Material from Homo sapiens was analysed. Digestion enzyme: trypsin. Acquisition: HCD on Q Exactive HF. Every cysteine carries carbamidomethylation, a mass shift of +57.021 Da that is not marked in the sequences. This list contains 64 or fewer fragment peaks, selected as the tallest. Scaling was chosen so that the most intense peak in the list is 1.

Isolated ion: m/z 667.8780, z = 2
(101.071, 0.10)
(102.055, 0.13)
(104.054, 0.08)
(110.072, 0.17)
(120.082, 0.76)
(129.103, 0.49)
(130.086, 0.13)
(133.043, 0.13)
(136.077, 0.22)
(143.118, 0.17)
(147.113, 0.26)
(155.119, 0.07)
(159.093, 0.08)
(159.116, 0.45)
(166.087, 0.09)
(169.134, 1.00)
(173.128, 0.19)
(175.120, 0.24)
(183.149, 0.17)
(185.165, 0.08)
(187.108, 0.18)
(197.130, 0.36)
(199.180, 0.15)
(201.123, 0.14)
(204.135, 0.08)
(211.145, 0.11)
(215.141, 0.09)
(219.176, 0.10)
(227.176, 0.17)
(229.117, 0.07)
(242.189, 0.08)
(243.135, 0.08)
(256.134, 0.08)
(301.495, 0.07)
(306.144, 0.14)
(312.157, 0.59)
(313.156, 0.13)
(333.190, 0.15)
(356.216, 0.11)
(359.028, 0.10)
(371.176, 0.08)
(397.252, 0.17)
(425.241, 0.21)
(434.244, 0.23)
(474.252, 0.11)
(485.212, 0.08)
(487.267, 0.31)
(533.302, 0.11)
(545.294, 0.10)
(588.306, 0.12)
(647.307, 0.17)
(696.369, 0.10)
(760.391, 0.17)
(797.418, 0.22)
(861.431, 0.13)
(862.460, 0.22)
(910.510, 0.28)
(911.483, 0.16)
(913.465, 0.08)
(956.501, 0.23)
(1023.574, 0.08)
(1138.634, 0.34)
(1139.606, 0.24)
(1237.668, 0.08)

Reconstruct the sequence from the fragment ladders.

Neutral mass 1333.741 Da (precursor m/z 667.8780, 2+).

y ladder as read from the C-terminus, with water plus a proton (19.018) as the base:
y1 147.113: +128.095 = K
y2 333.190: +186.077 = W
y3 434.244: +101.054 = T
y4 533.302: +99.058 = V
y5 696.369: +163.067 = Y
y6 797.418: +101.049 = T
y7 910.510: +113.092 = L/I
y9 1138.634: +228.124 = tentatively D + L/I, or E + V, order unknown
How far from the last y ion to MH+? 196.11 = tentatively P + V, order unknown

b series (read from the N-terminus; start 1.007, a proton):
b2 197.130: +196.123 = tentatively P + V, order unknown
b3 312.157: +115.027 = D
b4 425.241: +113.084 = L/I

What the steps support is {196.123}DLLTYVTWK; they leave the rest open. I and L are not distinguished.

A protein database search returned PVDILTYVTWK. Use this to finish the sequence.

196.123 Da is PV, whose residues add up to 196.121.
Calculated mass 1333.728 Da; observed 1333.741 Da.

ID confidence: secure, 99%
Fragment ions:
| m/z | ion |
|---|---|
| 147.113 | y(1) |
| 333.190 | y(2) |
| 434.244 | y(3) |
| 533.302 | y(4) |
| 696.369 | y(5) |
| 797.418 | y(6) |
| 910.510 | y(7) |
| 1023.574 | y(8) |
| 1138.634 | y(9) |
| 1237.668 | y(10) |
| 197.130 | b(2) |
| 312.157 | b(3) |
| 425.241 | b(4) |
| 129.103 | y(1)-18 |
| 130.086 | y(1)-17 |
| 169.134 | a(2) |
| 136.077 | immonium Y |
| 159.093 | immonium W |